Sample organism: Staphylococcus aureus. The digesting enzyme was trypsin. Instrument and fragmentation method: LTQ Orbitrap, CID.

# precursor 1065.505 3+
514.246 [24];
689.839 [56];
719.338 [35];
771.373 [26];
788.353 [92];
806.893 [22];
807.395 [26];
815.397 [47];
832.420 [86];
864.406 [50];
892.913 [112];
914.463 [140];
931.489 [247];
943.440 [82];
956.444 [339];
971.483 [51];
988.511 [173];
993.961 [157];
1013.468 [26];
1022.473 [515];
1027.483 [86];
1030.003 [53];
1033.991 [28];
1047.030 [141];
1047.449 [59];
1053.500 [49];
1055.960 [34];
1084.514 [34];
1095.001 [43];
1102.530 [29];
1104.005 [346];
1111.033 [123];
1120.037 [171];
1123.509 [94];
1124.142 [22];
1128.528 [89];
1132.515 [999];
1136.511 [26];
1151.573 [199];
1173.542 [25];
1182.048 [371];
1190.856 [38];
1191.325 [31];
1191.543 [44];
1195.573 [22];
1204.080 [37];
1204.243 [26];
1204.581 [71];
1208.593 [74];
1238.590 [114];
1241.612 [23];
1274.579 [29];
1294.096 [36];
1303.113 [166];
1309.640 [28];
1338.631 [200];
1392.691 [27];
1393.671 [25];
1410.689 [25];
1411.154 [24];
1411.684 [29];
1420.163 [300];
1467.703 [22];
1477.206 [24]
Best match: GANIYAEIVGYGTTGDAYHITAPAPEGEGGSR
Confidence: near certain
Lower-ranked matches: nothing close
Theoretical neutral mass: 3193.4952 Da | Explained intensity: 91% | Cleavages seen: 20 of 31 | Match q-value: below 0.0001 | Residues the ladder does not order: G1-I4, P23-A24, P25-R32
Assignments:
ion	m/z
y11++	514.246
y14++	689.839
b7+	719.338
y15++	771.373
y8+	788.353
y16++	806.893
y16++ isotope	807.395
b8-NH3+	815.397
b8+	832.420
y17++	864.406
y18++	892.913
b9-NH3+	914.463
b9+	931.489
y19++	943.440
y10+	956.444
b10-NH3+	971.483
b10+	988.511
y20++	993.961
y21-H2O++	1013.468
y21++	1022.473
y11+	1027.483
b20++	1033.991
b21++	1084.514
y22-H2O++	1095.001
y22++	1104.005
b22-H2O++	1111.033
b22++	1120.037
y23-H2O++	1123.509
y12+	1128.528
y23++	1132.515
b11+	1151.573
y24-NH3++	1173.542
y24++	1182.048
b24-NH3++	1195.573
b24++	1204.080
b24++ isotope	1204.581
b12+	1208.593
y25++	1238.590
y13+	1241.612
y26-H2O++	1294.096
y26++	1303.113
b13+	1309.640
y27++	1338.631
b14-H2O+	1392.691
b14-NH3+	1393.671
b14+	1410.689
y28-H2O++	1411.154
b14+ isotope	1411.684
y28++	1420.163
b15+	1467.703